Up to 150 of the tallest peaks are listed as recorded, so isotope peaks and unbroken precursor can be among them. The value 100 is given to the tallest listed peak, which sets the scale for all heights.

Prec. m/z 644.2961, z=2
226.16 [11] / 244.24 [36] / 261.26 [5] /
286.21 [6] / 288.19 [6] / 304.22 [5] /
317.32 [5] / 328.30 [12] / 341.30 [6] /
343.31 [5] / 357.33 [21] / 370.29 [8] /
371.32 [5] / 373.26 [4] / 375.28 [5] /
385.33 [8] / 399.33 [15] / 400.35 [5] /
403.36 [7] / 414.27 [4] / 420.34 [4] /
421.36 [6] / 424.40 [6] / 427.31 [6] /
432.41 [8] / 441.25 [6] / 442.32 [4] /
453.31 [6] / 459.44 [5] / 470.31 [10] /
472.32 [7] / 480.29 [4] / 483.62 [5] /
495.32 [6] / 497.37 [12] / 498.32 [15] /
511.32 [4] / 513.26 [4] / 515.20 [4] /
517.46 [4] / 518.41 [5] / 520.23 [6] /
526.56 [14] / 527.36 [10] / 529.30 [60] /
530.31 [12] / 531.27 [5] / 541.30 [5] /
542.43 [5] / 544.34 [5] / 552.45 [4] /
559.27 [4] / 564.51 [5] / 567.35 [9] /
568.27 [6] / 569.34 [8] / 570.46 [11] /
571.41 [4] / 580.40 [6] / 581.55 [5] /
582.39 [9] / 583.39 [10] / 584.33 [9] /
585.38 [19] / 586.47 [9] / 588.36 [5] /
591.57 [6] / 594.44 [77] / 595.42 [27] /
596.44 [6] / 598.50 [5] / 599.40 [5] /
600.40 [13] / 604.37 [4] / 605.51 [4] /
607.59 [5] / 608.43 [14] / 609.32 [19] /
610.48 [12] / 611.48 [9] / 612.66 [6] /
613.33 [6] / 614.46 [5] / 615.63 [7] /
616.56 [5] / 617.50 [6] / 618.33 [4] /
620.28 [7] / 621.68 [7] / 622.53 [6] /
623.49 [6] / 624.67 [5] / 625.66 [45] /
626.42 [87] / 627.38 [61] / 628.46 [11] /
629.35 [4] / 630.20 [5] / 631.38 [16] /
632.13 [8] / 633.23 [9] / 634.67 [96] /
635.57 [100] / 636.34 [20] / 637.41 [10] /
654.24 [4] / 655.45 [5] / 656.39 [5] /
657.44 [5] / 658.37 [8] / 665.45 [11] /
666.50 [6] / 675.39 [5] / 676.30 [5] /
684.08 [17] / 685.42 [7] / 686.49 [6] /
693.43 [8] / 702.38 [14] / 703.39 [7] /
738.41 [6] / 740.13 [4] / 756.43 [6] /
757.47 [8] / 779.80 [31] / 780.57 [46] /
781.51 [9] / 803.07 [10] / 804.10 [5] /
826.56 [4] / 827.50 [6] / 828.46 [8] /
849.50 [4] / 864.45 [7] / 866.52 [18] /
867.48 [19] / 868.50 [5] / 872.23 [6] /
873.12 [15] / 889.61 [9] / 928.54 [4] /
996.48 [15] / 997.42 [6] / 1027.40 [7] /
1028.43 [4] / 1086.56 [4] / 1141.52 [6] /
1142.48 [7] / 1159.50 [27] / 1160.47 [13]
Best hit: KYEEENAYNK (confidence 0.90)
Molecular formula: C56H82N14O21; Calculated monoisotopic mass: 1286.5779 Da; Error: -0.2 ppm
Peak identities: 261.26 (y(2)), 424.40 (y(3)), 495.32 (y(4)), 609.32 (y(5)), 738.41 (y(6)), 867.48 (y(7)), 996.48 (y(8)), 1159.50 (y(9)), 421.36 (b(3)), 864.45 (b(7)), 1027.40 (b(8)), 635.57 (prec-H2O++), 868.50 (y(7) isotope), 997.42 (y(8) isotope), 1028.43 (b(8) isotope), 1160.47 (y(9) isotope)

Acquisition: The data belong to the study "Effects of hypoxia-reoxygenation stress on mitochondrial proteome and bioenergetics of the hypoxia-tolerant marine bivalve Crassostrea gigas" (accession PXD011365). Organism: Magallana gigas. Experimental condition: material: gill mitochondria; extract: phosphoprotein-enriched mitochondrial proteins. Digestion enzyme: trypsin. Fragment masses are of low resolution, good to about 0.5 m/z.